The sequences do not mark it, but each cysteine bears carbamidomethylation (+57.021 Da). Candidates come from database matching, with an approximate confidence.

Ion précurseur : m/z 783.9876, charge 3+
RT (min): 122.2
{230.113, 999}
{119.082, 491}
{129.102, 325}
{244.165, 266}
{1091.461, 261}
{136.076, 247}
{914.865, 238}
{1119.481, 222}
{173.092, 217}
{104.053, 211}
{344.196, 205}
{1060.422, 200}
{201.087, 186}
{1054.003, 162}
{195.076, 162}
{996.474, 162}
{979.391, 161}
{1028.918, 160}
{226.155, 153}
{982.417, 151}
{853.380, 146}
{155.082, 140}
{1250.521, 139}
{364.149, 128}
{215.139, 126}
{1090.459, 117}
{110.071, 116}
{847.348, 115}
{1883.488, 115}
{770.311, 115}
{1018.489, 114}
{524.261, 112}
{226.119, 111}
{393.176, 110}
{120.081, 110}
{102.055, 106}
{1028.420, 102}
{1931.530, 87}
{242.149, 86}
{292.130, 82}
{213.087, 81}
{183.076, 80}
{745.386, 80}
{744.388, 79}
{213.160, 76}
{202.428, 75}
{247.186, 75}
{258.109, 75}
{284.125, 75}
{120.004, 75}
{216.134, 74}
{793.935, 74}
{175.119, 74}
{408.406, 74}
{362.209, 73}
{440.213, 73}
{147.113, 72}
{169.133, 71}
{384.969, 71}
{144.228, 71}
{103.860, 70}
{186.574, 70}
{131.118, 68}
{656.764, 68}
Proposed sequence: TQYEAM[+15.9949]ASSN[+0.9840]MHEAEEWYR
Match probability: 0.90
Could also be: -
Mods: oxidation on M6 and deamidation on N10
Formula: C99H140N26O37S2
Error: +4.1 ppm
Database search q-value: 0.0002
From protein: Glial fibrillary acidic protein (GFAP, P14136)
Protein positions: 240-258
Protein's organism: Homo sapiens
Residues the ladder does not order: T1-Q2, A5-A7, S8-N10, A14-E16, W17-Y18
Fragment annotation:
ion	m/z
b2	230.11
imm Y	136.08
y15^2+	914.87
y8	1119.48
imm M	104.05
y16^2+	979.39
y7	982.42
y6	853.38
y9	1250.52
int. YEA	364.15
imm H	110.07
y12^2+	770.31
y3	524.26
b3	393.18
imm E	102.06
b2-NH3	213.09
y1	175.12

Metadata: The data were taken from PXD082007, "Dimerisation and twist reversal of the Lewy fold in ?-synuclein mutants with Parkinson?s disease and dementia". Taxon: Homo sapiens. The digesting enzyme was trypsin. The experiment used HCD for fragmentation.